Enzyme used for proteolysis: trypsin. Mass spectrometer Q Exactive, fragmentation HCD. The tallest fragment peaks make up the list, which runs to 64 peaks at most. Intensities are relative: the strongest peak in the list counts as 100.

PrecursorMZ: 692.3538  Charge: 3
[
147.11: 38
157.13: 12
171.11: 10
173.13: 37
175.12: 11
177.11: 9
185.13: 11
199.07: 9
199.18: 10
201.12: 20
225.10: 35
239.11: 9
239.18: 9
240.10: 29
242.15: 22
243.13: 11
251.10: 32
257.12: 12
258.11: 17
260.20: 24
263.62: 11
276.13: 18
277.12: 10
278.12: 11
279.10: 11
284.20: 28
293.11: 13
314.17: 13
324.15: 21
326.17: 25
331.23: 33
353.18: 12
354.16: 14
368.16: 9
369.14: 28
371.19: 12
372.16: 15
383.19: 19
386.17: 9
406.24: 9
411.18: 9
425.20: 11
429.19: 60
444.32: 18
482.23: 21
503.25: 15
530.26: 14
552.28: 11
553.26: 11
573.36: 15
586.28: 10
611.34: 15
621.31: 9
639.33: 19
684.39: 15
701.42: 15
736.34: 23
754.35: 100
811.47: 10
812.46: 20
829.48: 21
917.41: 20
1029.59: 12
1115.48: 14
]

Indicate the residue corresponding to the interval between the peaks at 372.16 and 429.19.
Gap of 57.03 observed, consistent with residue mass 57.02 for glycine (G).

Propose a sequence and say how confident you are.
HSFGPLDYESLQQELALK
ID confidence: 99%

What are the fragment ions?
147.11 y1+, 157.13 LA-CO internal, 173.13 SL-CO internal, 185.13 LA internal, 201.12 SL internal, 225.10 b2+, 240.10 QE-H2O internal, 242.15 LQ internal, 243.13 EL internal, 251.10 DY-CO internal, 257.12 QQ internal, 258.11 QE internal, 260.20 y2+, 263.62 b5++, 279.10 DY internal, 293.11 YE internal, 314.17 ELA internal, 326.17 PLD internal, 331.23 y3+, 353.18 QEL-H2O internal, 368.16 QQE-H2O internal, 371.19 QEL internal, 372.16 b3+, 383.19 GPLD internal, 386.17 QQE internal, 406.24 y7-H2O++, 411.18 b4-H2O+, 429.19 b4+, 444.32 y4+, 573.36 y5+, 621.31 b6-H2O+, 639.33 b6+, 684.39 y6-NH3+, 701.42 y6+, 736.34 b7-H2O+, 754.35 b7+, 811.47 y7-H2O+, 812.46 y7-NH3+, 829.48 y7+, 917.41 b8+, 1029.59 y9+, 1115.48 b10-H2O+

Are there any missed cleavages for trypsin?
Missed cleavages: none.

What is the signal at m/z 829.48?
At m/z 829.48: y7+, corresponding to the last 7 residues (QQELALK), charge 1+.

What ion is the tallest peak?
m/z 754.35 is identified as b7+, representing the first 7 residues (HSFGPLD), charge 1+.

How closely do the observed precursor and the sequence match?
Theory gives m/z 692.3530; the error is then +1.2 ppm.